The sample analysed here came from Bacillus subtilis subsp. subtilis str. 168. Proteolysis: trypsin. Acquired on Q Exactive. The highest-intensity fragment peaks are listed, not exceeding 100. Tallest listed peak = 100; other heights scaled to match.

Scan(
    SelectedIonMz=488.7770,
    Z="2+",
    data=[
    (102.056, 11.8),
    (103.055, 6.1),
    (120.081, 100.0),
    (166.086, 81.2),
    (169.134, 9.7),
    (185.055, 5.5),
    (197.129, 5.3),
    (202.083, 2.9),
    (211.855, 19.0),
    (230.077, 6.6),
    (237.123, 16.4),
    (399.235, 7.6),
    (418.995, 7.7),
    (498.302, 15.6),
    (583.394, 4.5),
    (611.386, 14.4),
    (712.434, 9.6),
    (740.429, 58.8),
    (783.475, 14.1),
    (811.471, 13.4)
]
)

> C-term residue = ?
The residue is phenylalanine (F).

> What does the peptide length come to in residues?
A total of 8 residues.

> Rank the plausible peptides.
#1 RLEVLEAF [secure, 99%]

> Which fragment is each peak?
120.081 is F immonium | 166.086 is y1 | 740.429 is b6 | 237.123 is y2 | 498.302 is b4 | 611.386 is b5 | 783.475 is a7 | 811.471 is b7 | 102.056 is E immonium | 712.434 is a6 | 399.235 is b3 | 583.394 is a5

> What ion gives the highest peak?
You are looking at F immonium at m/z 120.081, which corresponds to the immonium ion of phenylalanine.

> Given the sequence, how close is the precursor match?
Theory gives m/z 488.7767; the error is then +0.5 ppm.